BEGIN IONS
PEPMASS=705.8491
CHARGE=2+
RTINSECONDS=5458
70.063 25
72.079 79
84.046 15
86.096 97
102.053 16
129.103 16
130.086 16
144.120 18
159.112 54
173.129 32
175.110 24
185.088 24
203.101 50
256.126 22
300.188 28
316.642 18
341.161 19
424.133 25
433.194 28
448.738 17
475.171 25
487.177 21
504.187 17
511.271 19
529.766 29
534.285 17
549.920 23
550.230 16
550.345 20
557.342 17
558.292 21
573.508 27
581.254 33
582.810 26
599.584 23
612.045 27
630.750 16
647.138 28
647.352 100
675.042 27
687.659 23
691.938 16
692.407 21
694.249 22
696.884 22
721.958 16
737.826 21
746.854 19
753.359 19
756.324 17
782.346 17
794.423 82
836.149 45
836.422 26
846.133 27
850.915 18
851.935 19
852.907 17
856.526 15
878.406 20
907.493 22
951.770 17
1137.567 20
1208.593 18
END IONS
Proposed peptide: TTADDLFPLFDR
Match probability: 0.90
Alternatives: none close
Calculated mass: 1409.6827 Da
Cleavages seen: 5 of 11
Neutral mass: 1409.684 Da
Residues the ladder does not order: P8-R12
Annotated peaks:
70.063: Imm-P
86.096: Imm-L/I
175.110: a2
203.101: b2
256.126: b3-H2O
504.187: b5
647.352: y5
794.423: y6
907.493: y7
1137.567: y9
1208.593: y10

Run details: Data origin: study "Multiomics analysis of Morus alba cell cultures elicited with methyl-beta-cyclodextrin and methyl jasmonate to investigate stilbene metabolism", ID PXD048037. Organism: Morus alba. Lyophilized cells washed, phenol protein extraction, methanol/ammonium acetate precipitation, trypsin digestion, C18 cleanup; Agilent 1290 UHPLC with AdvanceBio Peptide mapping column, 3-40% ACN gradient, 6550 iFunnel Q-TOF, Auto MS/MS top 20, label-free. Conditions of this sample: material: suspension culture cells; extract: total protein, phenol extraction, tryptic digest. Proteolysis: trypsin. Acquisition: CID on 6550 iFunnel Q-TOF LC/MS.